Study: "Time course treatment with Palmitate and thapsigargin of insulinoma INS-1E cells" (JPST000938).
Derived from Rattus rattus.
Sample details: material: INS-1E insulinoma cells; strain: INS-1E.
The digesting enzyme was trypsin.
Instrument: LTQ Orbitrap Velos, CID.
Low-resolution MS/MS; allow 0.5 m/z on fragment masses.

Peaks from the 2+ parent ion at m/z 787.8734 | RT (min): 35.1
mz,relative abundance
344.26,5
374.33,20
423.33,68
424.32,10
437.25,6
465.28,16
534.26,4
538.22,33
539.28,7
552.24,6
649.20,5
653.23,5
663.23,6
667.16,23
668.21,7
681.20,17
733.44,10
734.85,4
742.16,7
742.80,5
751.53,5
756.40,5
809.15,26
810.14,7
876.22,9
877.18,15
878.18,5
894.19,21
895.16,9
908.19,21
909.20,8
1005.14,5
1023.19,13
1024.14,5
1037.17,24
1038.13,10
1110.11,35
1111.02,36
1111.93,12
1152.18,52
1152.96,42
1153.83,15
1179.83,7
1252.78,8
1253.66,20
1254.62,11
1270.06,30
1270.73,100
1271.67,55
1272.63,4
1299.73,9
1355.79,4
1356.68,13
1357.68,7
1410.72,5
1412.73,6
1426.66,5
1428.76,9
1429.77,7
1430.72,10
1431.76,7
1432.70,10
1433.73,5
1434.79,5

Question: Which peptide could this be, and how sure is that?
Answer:
1) (+304.21)-C(+57.02)SEQVEDFTR - high, 99%

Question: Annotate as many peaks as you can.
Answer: 423.33 -> y_3, 1152.18 -> b_7, 1110.11 -> y_9, 538.22 -> y_4, 809.15 -> b_4, 1037.17 -> b_6, 667.16 -> y_5, 908.19 -> b_5, 894.19 -> y_7, 681.20 -> b_3, 465.28 -> b_1, 877.18 -> y_7-NH3, 1023.19 -> y_8, 424.32 -> y_3 isotope, 1038.13 -> b_6 isotope, 895.16 -> y_7 isotope, 876.22 -> y_7-H2O, 909.20 -> b_5 isotope, 810.14 -> b_4 isotope, 539.28 -> y_4 isotope, 668.21 -> y_5 isotope, 552.24 -> b_2, 663.23 -> b_3-H2O, 1005.14 -> y_8-H2O, 1024.14 -> y_8 isotope, 653.23 -> a_3, 878.18 -> y_7-NH3 isotope, 649.20 -> y_5-H2O